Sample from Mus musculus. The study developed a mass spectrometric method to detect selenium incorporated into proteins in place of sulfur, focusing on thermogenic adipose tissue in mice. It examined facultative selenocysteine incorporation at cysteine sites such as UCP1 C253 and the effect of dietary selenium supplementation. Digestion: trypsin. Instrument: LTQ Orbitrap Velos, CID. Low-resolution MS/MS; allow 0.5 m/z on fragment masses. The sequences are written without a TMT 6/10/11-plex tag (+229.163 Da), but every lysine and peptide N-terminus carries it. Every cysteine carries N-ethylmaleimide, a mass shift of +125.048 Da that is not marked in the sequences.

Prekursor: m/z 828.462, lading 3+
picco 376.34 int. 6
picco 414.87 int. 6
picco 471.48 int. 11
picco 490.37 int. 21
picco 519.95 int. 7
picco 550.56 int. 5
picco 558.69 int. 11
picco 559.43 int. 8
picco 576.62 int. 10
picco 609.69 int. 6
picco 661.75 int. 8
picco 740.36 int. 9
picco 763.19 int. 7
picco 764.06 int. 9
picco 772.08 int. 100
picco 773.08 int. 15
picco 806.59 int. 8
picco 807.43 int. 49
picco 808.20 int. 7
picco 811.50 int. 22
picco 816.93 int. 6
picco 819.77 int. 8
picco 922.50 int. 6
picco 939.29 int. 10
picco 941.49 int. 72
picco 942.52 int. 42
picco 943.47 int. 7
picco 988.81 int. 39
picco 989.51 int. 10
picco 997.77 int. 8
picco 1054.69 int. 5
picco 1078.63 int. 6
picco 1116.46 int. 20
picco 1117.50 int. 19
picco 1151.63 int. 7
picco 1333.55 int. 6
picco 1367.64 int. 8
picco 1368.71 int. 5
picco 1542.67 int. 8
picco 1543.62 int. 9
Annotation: 376.34: y1; 490.37: y2; 1116.46: y7; 558.69: y7++; 609.69: y8++; 1542.67: y11; 772.08: y11++; 941.49: b8; 519.95: b9++; 1151.63: b10; 576.62: b10++; 1367.64: b12; 997.77: b17++; 988.81: b17-H2O++; 939.29: b16-H2O++ or b16-NH3++; 942.52: b8 isotope; 1368.71: b12 isotope; 1543.62: y11 isotope
Hits:
  QATLGAGLPIS(+27.99)TPCTTVNK - speculative, 25%
  QATLGAGLPIST(+27.99)PCTTVNK - speculative, 10%
The site of the modification is ambiguous.